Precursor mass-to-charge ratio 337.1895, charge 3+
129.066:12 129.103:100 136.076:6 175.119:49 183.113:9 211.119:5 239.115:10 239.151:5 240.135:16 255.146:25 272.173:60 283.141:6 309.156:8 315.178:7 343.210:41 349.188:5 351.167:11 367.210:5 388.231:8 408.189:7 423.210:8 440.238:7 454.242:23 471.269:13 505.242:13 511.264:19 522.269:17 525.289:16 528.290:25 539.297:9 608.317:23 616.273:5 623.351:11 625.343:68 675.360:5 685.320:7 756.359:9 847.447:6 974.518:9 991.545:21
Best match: QQKPGQAPR, 99%
Elemental formula: C42H72N16O13
Share of listed intensity explained: 55%
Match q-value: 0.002
Residues whose order the peaks leave open: Q1-K3
Ions assigned: y1 175.12; b2-H2O 239.12; y2-NH3 255.15; y2 272.17; internal PGQ 283.14; y3 343.21; b3-H2O 367.21; y4-NH3 454.24; y4 471.27; y5-NH3 511.26; b5-NH3 522.27; y5 528.29; b5 539.30; y6-NH3 608.32; y6 625.34

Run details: The specimen is from Homo sapiens. The sample: material: lung tumor tissue; clinical group: non-small cell lung carcinoma; extract: MHC class I immunoprecipitation (W6/32), eluted peptides. No protease was added before measurement. Measured on orbitrap.